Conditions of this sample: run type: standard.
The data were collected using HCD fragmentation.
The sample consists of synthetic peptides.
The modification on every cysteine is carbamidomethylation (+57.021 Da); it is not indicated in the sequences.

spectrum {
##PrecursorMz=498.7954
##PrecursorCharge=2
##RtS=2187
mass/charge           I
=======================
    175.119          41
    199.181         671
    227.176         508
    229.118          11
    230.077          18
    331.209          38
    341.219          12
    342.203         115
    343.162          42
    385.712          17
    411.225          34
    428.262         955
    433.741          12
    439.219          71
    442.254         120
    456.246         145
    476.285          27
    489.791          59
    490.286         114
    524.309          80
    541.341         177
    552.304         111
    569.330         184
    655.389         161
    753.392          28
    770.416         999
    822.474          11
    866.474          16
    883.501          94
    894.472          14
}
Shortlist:
  LLDNLPGVR (0.99)
Molecular formula: C44H77N13O13; Monoisotopic mass: 995.5764 Da; Precursor error: -0.1 ppm; Intensity explained: 97%; Bond coverage: 7 of 8; Order not fixed by the main ion series: G7-V8
Ions assigned:
770.416 y7
428.262 y4
199.181 a2
227.176 b2
569.330 b5
541.341 y5
655.389 y6
456.246 b4
442.254 y8++
342.203 b3
490.286 prec-NH3++
552.304 b5-NH3
883.501 y8
439.219 b4-NH3
489.791 prec-H2O++
343.162 internal-LDN
175.119 y1
331.209 y3
753.392 y7-NH3
230.077 internal-DN
385.712 y7++
866.474 y8-NH3
433.741 y8-NH3++
822.474 b8
229.118 internal-LD